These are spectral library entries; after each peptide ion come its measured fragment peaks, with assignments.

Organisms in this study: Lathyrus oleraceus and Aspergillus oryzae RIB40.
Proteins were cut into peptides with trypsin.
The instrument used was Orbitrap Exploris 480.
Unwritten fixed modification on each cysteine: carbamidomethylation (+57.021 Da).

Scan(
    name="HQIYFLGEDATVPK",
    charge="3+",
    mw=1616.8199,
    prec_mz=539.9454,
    peakList=[(120.08, 960, "immonium F"), (129.07, 415), (129.10, 197, "y1-H2O"), (130.07, 150), (136.08, 999, "immonium Y"), (147.11, 160, "y1"), (159.08, 114), (186.09, 150), (187.07, 242), (198.12, 206), (200.09, 222), (204.10, 255), (217.12, 493), (226.12, 222), (235.11, 140), (237.12, 100), (244.17, 802, "y2"), (266.12, 249, "b2"), (287.10, 149), (308.12, 125), (327.13, 165), (331.16, 116), (336.12, 142), (359.12, 457), (376.15, 235), (377.14, 101), (379.21, 227, "b3"), (405.14, 153), (426.17, 162), (433.14, 126), (450.16, 147), (476.17, 148), (494.19, 292), (496.21, 165), (517.21, 120), (521.21, 163), (522.19, 298), (522.31, 226), (542.27, 612, "b4"), (546.24, 199), (555.25, 103), (574.23, 320), (576.25, 112), (591.26, 268), (592.26, 134), (630.35, 365, "y6"), (631.25, 317), (661.35, 161, "a5"), (688.28, 209), (689.34, 900, "b5"), (702.30, 186), (705.30, 141), (719.32, 180), (747.32, 177), (799.35, 145), (816.41, 674, "y8"), (817.37, 161), (833.36, 167), (843.33, 155), (844.36, 159), (845.38, 135), (861.36, 278), (905.40, 130), (949.41, 136)]
)
How sure: 0.99